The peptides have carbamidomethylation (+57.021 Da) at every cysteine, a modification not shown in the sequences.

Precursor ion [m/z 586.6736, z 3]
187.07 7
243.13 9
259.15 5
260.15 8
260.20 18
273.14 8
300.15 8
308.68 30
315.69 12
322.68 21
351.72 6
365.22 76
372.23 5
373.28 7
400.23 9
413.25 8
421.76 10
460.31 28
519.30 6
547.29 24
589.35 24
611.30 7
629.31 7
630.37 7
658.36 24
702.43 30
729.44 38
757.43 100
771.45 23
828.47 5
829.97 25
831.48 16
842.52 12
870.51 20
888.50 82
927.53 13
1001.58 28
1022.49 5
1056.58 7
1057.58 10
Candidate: VGSRFPLLGELQ[Deamidated]SILK
Confidence in the match: almost certain
Molecular formula: C81H136N20O23
Calculated monoisotopic mass: 1757.0087 Da
Precursor mass error: -5.5 ppm
Intensity explained: 69%
Cleavages seen: 12 of 15
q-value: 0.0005
Residues the ladder does not order: G2-R4, L15-K16
Fragment assignments:
  187.07 int GE
  243.13 int EL
  260.20 y2
  300.15 int LGE
  322.68 b6++
  351.72 y6++
  372.23 a4
  373.28 y3
  400.23 b4
  460.31 y4
  519.30 a5
  547.29 b5
  589.35 y5
  702.43 y6
  729.44 a7
  757.43 b7
  829.97 y15++
  831.48 y7
  842.52 a8
  870.51 b8
  888.50 y8
  927.53 b9
  1001.58 y9
  1056.58 b10

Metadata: The protease here was trypsin. The instrument in this experiment was Orbitrap Fusion Lumos; ions were fragmented by HCD.